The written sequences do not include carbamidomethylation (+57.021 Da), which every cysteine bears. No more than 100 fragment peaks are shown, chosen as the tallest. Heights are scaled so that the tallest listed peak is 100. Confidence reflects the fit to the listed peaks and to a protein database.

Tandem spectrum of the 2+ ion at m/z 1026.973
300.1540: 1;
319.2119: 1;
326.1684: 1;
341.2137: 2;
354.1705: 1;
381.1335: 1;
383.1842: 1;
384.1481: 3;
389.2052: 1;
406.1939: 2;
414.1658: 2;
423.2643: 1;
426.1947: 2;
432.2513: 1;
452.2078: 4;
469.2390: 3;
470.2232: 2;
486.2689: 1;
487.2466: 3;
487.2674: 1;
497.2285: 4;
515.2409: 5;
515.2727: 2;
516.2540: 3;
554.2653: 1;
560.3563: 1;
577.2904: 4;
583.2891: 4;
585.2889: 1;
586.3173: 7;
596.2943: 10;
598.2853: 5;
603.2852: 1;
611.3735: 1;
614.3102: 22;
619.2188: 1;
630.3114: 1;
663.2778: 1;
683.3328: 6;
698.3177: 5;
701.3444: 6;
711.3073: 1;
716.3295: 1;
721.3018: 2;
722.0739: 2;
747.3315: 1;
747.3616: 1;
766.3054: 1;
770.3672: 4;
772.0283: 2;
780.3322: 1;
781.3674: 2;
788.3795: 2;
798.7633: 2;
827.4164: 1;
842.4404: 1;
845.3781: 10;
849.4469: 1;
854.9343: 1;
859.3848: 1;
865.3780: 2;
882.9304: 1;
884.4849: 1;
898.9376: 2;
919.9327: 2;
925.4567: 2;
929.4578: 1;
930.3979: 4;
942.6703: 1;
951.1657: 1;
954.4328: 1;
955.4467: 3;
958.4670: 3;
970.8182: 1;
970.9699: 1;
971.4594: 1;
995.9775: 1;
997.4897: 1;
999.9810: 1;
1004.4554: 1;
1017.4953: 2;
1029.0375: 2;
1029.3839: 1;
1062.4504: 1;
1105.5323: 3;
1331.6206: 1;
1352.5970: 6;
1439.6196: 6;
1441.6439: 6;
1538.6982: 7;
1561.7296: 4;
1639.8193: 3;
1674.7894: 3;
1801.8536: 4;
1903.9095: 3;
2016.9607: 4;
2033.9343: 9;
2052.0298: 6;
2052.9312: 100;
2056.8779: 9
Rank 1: GASEGLVSSCFLFDCLYK
Certainty: 0.99
Alternatives: -
Calculated mass: 2051.9333 Da
Assignments: 2052.9312 = precursor | 614.3102 = b7 | 845.3781 = y6 | 596.2943 = b7-H2O | 1538.6982 = y12 | 586.3173 = a7 | 1439.6196 = y11 | 683.3328 = b8-H2O | 701.3444 = b8 | 1352.5970 = y10 | 698.3177 = y5 | 515.2409 = b6 | 770.3672 = b9-H2O | 497.2285 = b6-H2O | 583.2891 = y4 | 930.3979 = b10-H2O | 487.2466 = a6 | 1105.5323 = y8 | 958.4670 = y7 | 384.1481 = b5-H2O | 788.3795 = b9 | 423.2643 = y3 | 711.3073 = y11-H2O^2 | 300.1540 = EGL internal | 954.4328 = y16-NH3^2

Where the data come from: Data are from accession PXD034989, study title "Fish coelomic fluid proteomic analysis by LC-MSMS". The protease used was trypsin. These spectra were measured on timsTOF Pro.